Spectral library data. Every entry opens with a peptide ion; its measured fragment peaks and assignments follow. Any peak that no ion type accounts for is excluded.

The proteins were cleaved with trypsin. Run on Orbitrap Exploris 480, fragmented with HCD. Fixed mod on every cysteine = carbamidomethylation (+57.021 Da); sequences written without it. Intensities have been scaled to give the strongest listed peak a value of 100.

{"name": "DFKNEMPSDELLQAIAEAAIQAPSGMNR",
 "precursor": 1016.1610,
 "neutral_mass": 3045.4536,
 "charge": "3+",
 "mz": [120.081,175.119,185.129,200.104,201.087,229.101,235.108,242.151,272.123,300.119,313.187,429.161,503.226,505.239,542.245,634.283,644.282,655.331,661.309,732.345,765.321,809.874,843.377,860.402,901.932,973.487,1044.526,1115.562,1244.599,1306.553,1315.644,1419.646,1428.733],
 "intensity": [13,11,8,8,9,7,18,8,9,9,14,13,9,7,12,9,8,13,100,67,30,23,16,61,7,44,35,26,19,7,26,7,8],
 "annotation": ["imm. F","y1","int(AI)","int(QA)","int(AE)","int(MP)","a2","int(LQ)","int(AEA)","int(PSD)","int(LQA)","int(PSDE)","int(KNEM)","b4","int(PSDEL)","b5","y6-NH3","int(PSDELL)","y6","y7","b6","b14(2+)","y8-NH3","y8","b16(2+)","y9","y10","y11","y12","b11","y13","b12","y14"]}
How sure: firm, 99%